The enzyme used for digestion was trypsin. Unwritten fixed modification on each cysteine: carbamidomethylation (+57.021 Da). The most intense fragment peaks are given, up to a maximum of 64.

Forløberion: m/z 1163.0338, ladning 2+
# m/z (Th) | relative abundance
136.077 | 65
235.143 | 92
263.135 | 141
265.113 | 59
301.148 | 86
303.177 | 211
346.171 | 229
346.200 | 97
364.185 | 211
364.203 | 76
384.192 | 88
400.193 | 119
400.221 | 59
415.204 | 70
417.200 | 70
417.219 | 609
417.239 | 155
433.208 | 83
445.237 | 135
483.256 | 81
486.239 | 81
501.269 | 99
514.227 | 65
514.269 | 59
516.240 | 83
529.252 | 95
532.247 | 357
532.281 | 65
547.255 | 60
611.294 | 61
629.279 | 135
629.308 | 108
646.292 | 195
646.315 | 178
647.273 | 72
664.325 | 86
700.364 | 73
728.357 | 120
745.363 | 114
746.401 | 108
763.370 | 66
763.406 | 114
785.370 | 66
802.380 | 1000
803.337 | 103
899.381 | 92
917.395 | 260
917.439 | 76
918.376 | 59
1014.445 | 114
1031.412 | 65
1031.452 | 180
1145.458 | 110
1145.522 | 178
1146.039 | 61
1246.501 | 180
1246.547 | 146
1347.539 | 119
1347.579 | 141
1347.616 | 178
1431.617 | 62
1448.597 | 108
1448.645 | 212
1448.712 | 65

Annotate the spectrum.
mz,ion
303.177,y3
417.219,y4
532.247,y5
646.292,y6
745.363,y7
802.380,y8
917.395,y9
1031.452,y10
1246.547,y12
1347.579,y13
1448.645,y14
263.135,b2
364.185,b3
664.325,b6
763.406,b7
400.193,y4-NH3
514.227,y5-H2O
899.381,y9-H2O
1431.617,y14-NH3
346.171,b3-H2O
445.237,b4-H2O
532.281,b5-H2O
646.315,b6-H2O
235.143,a2
301.148,VSN internal
400.221,VSNV internal
136.077,immonium Y

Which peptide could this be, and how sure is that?
VYTVSNVNTTTNNDGVNDNGAR
Confidence in the match: 0.99

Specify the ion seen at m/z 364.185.
At m/z 364.185 the ion is b3, which denotes the first 3 residues (VYT), charge 1+.

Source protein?
Crystaline entomocidal protoxin (cry2Aa, Q71SV7), residues 565 to 586; number of other genes with the same peptide: 9.

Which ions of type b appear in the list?
b2, b3, b6 and b7.

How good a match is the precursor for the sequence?
Using the theoretical m/z of 1163.0387, one obtains an error of -4.2 ppm.